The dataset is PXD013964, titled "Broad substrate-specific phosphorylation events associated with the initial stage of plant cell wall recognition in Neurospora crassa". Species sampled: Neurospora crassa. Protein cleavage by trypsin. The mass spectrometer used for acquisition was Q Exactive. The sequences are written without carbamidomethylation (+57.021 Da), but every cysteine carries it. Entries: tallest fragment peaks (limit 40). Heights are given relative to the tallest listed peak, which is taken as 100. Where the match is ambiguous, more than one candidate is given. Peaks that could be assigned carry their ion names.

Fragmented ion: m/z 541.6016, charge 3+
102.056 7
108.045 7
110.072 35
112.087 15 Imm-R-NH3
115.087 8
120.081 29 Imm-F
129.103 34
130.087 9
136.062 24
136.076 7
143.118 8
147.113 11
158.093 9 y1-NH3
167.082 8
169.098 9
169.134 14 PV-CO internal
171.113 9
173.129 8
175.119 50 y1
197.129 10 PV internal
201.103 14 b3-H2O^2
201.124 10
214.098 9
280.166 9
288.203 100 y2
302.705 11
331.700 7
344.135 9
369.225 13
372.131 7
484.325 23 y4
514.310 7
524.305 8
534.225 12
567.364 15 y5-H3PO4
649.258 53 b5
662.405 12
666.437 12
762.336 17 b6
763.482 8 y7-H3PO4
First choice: DRFDDLPVT[Phospho]PVLR
Reliability: confident
Also possible: n/a
PTMs: phosphorylation on T9
Chemical formula: C69H112N19O24P
Monoisotopic mass: 1621.7865 Da
Precursor mass error: -2.2 ppm
Intensity explained: 54%
Bond coverage: 5 of 12
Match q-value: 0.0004
Protein: Rap-GAP domain-containing protein (NCU04105, V5IPH2)
Species: Neurospora crassa
Residues whose order the peaks leave open: D1-D5, P7-T9, P10-V11